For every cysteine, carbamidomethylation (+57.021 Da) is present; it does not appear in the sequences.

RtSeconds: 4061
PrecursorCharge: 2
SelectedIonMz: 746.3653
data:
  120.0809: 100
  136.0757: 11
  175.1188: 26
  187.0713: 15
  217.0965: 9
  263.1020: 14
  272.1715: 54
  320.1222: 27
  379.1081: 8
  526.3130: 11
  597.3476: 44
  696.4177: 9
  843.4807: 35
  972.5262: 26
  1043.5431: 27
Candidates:
1. FDGEAEFVAHITR (very high, 99%)
Modified residues: none
Monoisotopic mass: 1490.7154 Da
Matched intensity: 74%
Backbone bonds with an ion: 8 of 12
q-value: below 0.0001
Measured neutral mass: 1490.716 Da
Order not fixed by the main ion series: F1-D2, E4-A5, H10-T12
Fragment assignments:
m/z 175.1188: y1
m/z 526.3130: y4
m/z 597.3476: y5
m/z 696.4177: y6
m/z 843.4807: y7
m/z 972.5262: y8
m/z 263.1020: b2
m/z 320.1222: b3
m/z 187.0713: int GE
m/z 120.0809: imm. F

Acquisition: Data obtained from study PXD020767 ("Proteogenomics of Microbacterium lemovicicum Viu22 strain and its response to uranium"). The sample comes from Microbacterium sp. LEw-1055. Recorded for this sample: strain: Viu22. The digesting enzyme was trypsin. Instrument = Q Exactive HF.